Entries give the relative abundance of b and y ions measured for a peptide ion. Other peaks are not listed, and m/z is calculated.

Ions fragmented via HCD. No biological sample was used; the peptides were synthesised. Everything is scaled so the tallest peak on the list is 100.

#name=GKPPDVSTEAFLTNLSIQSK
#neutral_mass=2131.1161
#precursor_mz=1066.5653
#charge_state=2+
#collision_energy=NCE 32
[147.113,3] <y1>;[186.124,5] <b2>;[234.145,10] <y2>;[283.176,3] <b3>;[362.203,13] <y3>;[475.287,7] <y4>;[495.256,2] <b5>;[562.320,13] <y5>
[594.325,4] <b6>;[621.822,1] <b12++>;[675.404,5] <y6>;[681.357,1] <b7>;[782.404,1] <b8>;[785.909,1] <b15++>;[789.446,7] <y7>;[890.494,8] <y8>
[911.447,2] <b9>;[925.481,2] <y17++>;[974.007,100] <y18++>;[982.484,2] <b10>;[1003.578,6] <y9>;[1129.552,2] <b11>;[1150.647,5] <y10>;[1221.684,6] <y11>
[1242.636,4] <b12>;[1343.684,1] <b13>;[1350.726,3] <y12>;[1451.774,3] <y13>;[1457.727,1] <b14>;[1538.806,6] <y14>;[1570.811,1] <b15>;[1637.875,2] <y15>
[1657.843,1] <b16>;[1752.901,1] <y16>;[1770.927,1] <b17>;[1849.954,3] <y17>
$$$$

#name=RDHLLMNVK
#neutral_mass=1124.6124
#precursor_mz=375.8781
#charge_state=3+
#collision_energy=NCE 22
[147.113,12] <y1>;[205.101,23] <b3++>;[246.136,1] <y4++>;[246.181,5] <y2>;[261.643,28] <b4++>;[272.135,8] <b2>;[302.678,3] <y5++>;[318.185,18] <b5++>
[359.220,10] <y6++>;[360.224,8] <y3>;[383.705,9] <b6++>;[409.194,100] <b3>;[427.749,2] <y7++>;[440.727,34] <b7++>;[490.261,6] <b8++>;[491.265,54] <y4>
[522.278,26] <b4>;[604.349,72] <y5>;[635.362,8] <b5>;[717.433,11] <y6>;[766.403,4] <b6>;[880.446,7] <b7>
$$$$

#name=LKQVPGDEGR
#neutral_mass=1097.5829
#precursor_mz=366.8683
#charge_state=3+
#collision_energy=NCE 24
[175.119,3] <y1>;[181.095,1] <y3++>;[232.140,19] <y2>;[235.160,1] <b4++>;[238.609,2] <y4++>;[242.186,10] <b2>;[283.687,1] <b5++>;[312.197,1] <b6++>
[315.646,100] <y6++>;[361.183,34] <y3>;[365.180,1] <y7++>;[369.711,2] <b7++>;[370.245,16] <b3>;[469.313,26] <b4>;[476.210,26] <y4>;[493.257,18] <y9++>
[533.231,75] <y5>;[623.388,1] <b6>;[630.284,53] <y6>;[729.353,4] <y7>;[738.414,1] <b7>;[857.411,2] <y8>
$$$$

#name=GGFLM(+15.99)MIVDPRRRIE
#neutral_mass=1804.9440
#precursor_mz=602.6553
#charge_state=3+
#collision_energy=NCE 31
[115.050,1] <b2>;[148.060,17] <y1>;[262.119,20] <b3>;[375.203,4] <b4>;[413.754,100] <y6++>;[471.267,4] <y7++>;[520.802,6] <y8++>;[522.238,2] <b5>
[573.347,1] <y4>;[577.344,9] <y9++>;[642.864,30] <y10++>;[653.279,2] <b6>;[695.360,1] <b12++>;[716.382,41] <y11++>;[766.363,2] <b7>;[772.924,19] <y12++>
[826.501,1] <y6>;[846.458,1] <y13++>;[865.431,1] <b8>;[980.458,2] <b9>
$$$$

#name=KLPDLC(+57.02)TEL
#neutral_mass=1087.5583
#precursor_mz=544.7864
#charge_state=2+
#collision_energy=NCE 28
[132.102,100] <y1>;[242.186,28] <b2>;[261.145,9] <y2>;[284.179,3] <b5++>;[339.239,2] <b3>;[362.192,7] <y3>;[364.194,6] <b6++>;[414.718,4] <b7++>
[454.266,19] <b4>;[479.239,13] <b8++>;[522.223,11] <y4>;[567.350,25] <b5>;[635.307,2] <y5>;[727.381,30] <b6>;[828.428,47] <b7>;[847.387,32] <y7>
[957.471,96] <b8>
$$$$

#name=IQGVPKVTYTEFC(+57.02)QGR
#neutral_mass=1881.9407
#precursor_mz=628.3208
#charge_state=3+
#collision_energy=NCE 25
[175.119,1] <y1>;[232.140,3] <y2>;[242.150,36] <b2>;[260.618,2] <y4++>;[299.171,7] <b3>;[334.153,6] <y5++>;[360.199,4] <y3>;[398.240,10] <b4>
[398.674,1] <y6++>;[412.255,1] <b8++>;[449.198,3] <y7++>;[493.787,1] <b9++>;[495.293,1] <b5>;[520.230,11] <y4>;[530.729,1] <y8++>;[544.311,2] <b10++>
[581.253,1] <y9++>;[608.832,3] <b11++>;[667.298,20] <y5>;[743.361,53] <y12++>;[792.896,3] <y13++>;[796.341,12] <y6>;[821.406,100] <y14++>;[823.504,2] <b8>
[885.436,11] <y15++>;[897.388,11] <y7>;[986.567,3] <b9>;[1060.452,4] <y8>;[1087.615,2] <b10>;[1161.499,5] <y9>;[1216.657,2] <b11>;[1260.568,2] <y10>
$$$$